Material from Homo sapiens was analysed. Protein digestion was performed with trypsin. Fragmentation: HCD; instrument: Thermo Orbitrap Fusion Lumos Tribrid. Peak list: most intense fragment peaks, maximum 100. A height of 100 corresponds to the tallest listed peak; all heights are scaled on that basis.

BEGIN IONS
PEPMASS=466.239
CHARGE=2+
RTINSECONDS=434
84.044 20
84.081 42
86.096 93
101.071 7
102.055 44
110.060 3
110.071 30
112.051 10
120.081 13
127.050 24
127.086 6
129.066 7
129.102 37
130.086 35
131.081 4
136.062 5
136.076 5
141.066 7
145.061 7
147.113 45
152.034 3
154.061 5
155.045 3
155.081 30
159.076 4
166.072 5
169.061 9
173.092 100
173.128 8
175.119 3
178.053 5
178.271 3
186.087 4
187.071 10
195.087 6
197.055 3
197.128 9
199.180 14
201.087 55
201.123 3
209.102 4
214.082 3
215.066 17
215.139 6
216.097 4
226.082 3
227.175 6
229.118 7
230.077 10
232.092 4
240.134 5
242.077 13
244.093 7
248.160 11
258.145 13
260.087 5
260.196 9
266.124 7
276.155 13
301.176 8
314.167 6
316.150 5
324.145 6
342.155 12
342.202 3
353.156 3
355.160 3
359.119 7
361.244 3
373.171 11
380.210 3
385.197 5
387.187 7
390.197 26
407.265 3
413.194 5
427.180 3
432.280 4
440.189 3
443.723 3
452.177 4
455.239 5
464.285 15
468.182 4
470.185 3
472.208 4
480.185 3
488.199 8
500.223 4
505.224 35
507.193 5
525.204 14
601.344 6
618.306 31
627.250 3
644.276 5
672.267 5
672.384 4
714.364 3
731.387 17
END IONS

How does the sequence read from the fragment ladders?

The neutral mass is 930.463 Da for the 2+ precursor at m/z 466.239.

y ions: C-terminus first, starting mass water plus a proton (19.018):
y1 147.113: +128.095 = K
y2 276.155: +129.042 = E
y3 390.197: +114.042 = N
y4 505.224: +115.027 = D
y5 618.306: +113.082 = L/I
y6 731.387: +113.081 = L/I
Last y -> MH+ (whole peptide): 200.08 = perhaps A + E (order unknown)

b-ion series, N-terminus onward, starting at 1.007 (a proton):
b2 201.087: +200.080 = perhaps A + E (order unknown)
b3 314.167: +113.080 = L/I

What the steps support is <200.080>LLDNEK; they leave the rest open. Leu and Ile weigh the same, so both are written L.

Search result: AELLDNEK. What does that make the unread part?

The gap of 200.080 is AE, calculated 200.080.
Whole peptide: calculated 930.466 Da, measured 930.463.

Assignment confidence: 99%
Ion assignments:
- 147.11: y1+
- 276.16: y2+
- 390.20: y3+
- 505.22: y4+
- 618.31: y5+
- 731.39: y6+
- 201.09: b2+
- 314.17: b3+
- 129.10: y1-H2O+
- 130.09: y1-NH3+
- 258.15: y2-H2O+
- 373.17: y3-NH3+
- 488.20: y4-NH3+
- 714.36: y6-NH3+
- 173.09: a2+
- 199.18: int. LL-CO
- 201.12: int. LD-CO
- 216.10: int. NE-CO
- 226.08: int. NE-H2O
- 227.18: int. LL
- 229.12: int. LD
- 230.08: int. DN
- 244.09: int. NE
- 342.20: int. LLD
- 359.12: int. DNE
- 84.04: imm. E-H2O
- 84.08: imm. K-NH3
- 86.10: imm. L/I
- 102.06: imm. E